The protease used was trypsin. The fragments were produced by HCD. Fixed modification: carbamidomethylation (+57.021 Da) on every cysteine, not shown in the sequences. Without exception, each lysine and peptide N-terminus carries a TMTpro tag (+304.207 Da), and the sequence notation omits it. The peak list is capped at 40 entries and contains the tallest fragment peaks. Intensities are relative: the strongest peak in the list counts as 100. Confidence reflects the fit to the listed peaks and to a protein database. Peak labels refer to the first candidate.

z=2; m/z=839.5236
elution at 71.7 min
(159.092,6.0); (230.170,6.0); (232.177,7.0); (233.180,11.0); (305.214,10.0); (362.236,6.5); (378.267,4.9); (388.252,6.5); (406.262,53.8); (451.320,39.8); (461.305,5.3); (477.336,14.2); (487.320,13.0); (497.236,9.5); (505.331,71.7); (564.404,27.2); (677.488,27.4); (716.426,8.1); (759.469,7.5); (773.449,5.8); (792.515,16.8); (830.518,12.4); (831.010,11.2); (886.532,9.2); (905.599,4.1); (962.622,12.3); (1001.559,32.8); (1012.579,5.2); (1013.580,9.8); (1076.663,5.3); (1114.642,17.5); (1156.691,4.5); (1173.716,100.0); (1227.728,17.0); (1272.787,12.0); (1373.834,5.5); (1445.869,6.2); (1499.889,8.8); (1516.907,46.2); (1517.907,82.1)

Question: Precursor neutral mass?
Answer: Taking the proton mass 1.00728 off the m/z and then multiplying by 2 gives 1677.033 Da.

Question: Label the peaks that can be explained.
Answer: 451.320 y1 +K; 564.404 y2 +L; 677.488 y3 +I; 792.515 y4 +D; 905.599 y5 +L; 962.622 y6 +G; 1076.663 y7 +N; 1173.716 y8 +P; 1272.787 y9 +V; 406.262 b1 +T; 505.331 b2 +V; 716.426 b4 +PN; 773.449 b5 +G; 886.532 b6 +L; 1001.559 b7 +D; 1114.642 b8 +I; 1227.728 b9 +L; 1156.691 y8-NH3; 487.320 b2-H2O; 378.267 a1; 477.336 a2; 830.518 p-H2O++; 831.010 p-NH3++; 497.236 internal PNGLD; 305.214 intact tag

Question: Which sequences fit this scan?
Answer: TVPNGLDILK (confidence 99%)

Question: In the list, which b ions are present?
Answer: b1, b2, b4, b5, b6, b7, b8 and b9.